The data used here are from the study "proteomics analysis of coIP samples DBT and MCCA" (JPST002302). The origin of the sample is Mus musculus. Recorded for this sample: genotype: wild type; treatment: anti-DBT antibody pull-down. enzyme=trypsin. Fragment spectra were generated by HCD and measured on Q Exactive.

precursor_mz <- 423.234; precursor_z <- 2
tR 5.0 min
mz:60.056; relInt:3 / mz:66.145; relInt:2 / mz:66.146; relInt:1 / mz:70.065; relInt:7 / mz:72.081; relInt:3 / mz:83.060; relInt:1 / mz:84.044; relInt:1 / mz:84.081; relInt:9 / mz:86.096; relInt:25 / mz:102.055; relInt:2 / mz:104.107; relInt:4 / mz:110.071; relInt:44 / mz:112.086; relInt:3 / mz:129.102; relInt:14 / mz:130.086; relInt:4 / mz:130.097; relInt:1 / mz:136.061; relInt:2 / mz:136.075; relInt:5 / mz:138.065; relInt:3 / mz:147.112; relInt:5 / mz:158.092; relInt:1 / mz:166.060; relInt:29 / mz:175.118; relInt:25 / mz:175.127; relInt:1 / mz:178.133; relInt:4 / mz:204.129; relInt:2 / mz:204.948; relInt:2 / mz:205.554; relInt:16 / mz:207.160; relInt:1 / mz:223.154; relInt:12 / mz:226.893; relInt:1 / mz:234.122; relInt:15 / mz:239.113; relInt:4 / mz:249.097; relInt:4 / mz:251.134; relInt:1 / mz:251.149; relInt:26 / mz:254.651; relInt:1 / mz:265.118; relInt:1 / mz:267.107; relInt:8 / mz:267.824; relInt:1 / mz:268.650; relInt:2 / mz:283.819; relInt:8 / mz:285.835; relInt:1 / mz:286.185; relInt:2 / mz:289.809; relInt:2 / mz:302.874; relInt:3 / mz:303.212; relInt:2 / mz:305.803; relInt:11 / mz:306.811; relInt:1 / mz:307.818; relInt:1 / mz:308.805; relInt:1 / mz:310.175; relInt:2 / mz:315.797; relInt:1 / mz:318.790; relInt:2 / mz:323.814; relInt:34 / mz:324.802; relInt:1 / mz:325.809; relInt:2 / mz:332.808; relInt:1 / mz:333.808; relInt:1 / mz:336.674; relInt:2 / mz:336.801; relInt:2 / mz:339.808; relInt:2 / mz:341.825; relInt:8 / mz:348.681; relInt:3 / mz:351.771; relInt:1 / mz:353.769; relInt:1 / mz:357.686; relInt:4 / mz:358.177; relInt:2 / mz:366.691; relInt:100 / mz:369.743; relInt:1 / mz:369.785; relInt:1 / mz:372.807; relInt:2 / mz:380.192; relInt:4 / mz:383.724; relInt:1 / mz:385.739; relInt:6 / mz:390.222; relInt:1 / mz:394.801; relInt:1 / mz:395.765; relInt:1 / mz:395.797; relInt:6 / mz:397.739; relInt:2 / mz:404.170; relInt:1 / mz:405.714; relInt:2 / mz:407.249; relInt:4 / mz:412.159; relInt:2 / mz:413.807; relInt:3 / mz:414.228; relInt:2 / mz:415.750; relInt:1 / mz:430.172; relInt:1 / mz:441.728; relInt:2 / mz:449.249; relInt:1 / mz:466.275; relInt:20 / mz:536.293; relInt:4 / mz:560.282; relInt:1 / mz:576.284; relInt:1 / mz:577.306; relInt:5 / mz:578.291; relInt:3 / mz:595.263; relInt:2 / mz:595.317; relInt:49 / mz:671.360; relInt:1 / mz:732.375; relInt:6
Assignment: LHSVSFR (prob. 0.75)
Assignments:
72.081	V immonium
86.096	L/I immonium
110.071	H immonium
112.086	R-NH3 immonium
158.092	y1-NH3+
175.118	y1+
223.154	a2+
251.149	b2+
357.686	y6-H2O++
358.177	y6-NH3++
366.691	y6++
414.228	prec-H2O++
577.306	y5-H2O+
578.291	y5-NH3+
595.317	y5+
732.375	y6+